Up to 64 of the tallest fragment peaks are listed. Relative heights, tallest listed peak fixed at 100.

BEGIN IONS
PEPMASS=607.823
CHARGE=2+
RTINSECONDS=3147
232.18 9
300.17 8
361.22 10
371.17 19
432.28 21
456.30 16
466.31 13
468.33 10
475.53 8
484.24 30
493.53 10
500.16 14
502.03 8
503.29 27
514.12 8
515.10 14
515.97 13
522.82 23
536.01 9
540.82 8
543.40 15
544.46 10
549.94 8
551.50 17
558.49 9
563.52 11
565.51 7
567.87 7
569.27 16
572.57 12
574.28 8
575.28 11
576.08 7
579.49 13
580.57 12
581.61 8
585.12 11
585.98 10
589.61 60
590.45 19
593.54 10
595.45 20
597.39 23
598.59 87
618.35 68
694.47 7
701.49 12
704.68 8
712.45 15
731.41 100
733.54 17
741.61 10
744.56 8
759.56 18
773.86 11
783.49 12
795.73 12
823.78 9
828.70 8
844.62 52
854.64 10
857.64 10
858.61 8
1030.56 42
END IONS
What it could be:
  LAGELIDAAEGR | 98%
Modified residues: none
Monoisotopic mass: 1213.6303 Da
Share of listed intensity explained: 51%
Cleavages seen: 9 of 11
Precursor neutral mass: 1213.631 Da
Annotated peaks: 232.18: y2 | 361.22: y3 | 432.28: y4 | 503.29: y5 | 618.35: y6 | 731.41: y7 | 844.62: y8 | 1030.56: y10 | 551.50: y11++ | 371.17: b4 | 484.24: b5 | 597.39: b6 | 712.45: b7 | 783.49: b8 | 854.64: b9 | 466.31: b5-H2O | 694.47: b7-H2O | 456.30: a5 | 598.59: precursor-H2O++

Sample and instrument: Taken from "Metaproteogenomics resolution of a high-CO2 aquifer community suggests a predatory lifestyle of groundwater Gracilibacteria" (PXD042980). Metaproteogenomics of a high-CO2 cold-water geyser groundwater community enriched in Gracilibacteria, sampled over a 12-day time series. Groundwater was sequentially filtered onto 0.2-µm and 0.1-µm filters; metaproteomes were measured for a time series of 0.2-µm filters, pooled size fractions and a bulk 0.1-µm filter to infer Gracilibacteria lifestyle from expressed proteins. Conditions of this sample: organism: groundwater microbial community; material: filtered groundwater biomass; setting: high-CO2 cold-water geyser groundwater; extract: SDS protein extract, in-gel tryptic digest. Protease: trypsin. MS/MS on LTQ Orbitrap Elite, fragmentation by CID. MS2 resolution: low (0.5 m/z tolerance).